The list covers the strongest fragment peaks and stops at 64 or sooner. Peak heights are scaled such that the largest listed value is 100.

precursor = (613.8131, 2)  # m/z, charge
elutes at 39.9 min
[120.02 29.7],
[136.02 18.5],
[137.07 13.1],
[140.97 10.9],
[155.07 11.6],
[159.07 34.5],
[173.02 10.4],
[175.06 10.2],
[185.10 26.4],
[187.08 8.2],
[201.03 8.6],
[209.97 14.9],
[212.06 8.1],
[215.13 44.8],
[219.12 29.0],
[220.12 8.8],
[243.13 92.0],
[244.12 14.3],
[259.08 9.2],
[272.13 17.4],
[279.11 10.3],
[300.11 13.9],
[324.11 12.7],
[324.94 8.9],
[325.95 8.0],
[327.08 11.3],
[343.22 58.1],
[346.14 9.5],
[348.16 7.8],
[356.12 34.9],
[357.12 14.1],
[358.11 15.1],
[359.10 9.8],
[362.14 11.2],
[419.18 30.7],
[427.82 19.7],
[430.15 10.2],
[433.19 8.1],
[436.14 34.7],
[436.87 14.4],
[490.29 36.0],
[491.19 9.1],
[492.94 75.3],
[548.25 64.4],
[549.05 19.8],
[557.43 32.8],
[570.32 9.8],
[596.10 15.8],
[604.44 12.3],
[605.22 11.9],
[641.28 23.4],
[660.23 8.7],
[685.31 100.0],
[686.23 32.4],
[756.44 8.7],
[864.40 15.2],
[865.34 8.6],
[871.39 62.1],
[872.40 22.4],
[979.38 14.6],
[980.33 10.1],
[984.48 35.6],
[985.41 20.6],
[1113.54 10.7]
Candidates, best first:
- LELWHEAYR[Label:13C(6)15N(4)]: high, 99%
Modified residues: a heavy SILAC label on R9
Calculated mass: 1225.6119 Da
Share of listed intensity explained: 60%
Bonds covered: 8 of 8
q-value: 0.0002
Protein match: Eukaryotic translation initiation factor 3 subunit A (RPG1, P38249)
Location: 250-258
Species: Saccharomyces cerevisiae
Residues the ladder does not order: none
Fragment annotation: {"685.31": "y5", "243.13": "b2", "492.94": "y7^2", "548.25": "y4", "871.39": "y6", "343.22": "y5^2", "215.13": "a2", "984.48": "y7", "356.12": "b3", "436.14": "y6^2", "159.07": "imm. W", "557.43": "y8^2", "686.23": "y5 13C", "419.18": "y3", "185.10": "y1", "872.40": "y6 13C", "985.41": "y7 13C", "549.05": "y4 13C", "136.02": "imm. Y", "1113.54": "y8", "348.16": "y2"}

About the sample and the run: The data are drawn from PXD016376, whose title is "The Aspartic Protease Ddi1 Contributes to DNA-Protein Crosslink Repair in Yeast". Sample organism: Saccharomyces cerevisiae. Sample details: material: chromatin fraction. Cleavage enzyme: trypsin. Recorded with HCD fragmentation (instrument: Orbitrap Fusion). The fragment scans are low resolution (about ±0.5 m/z).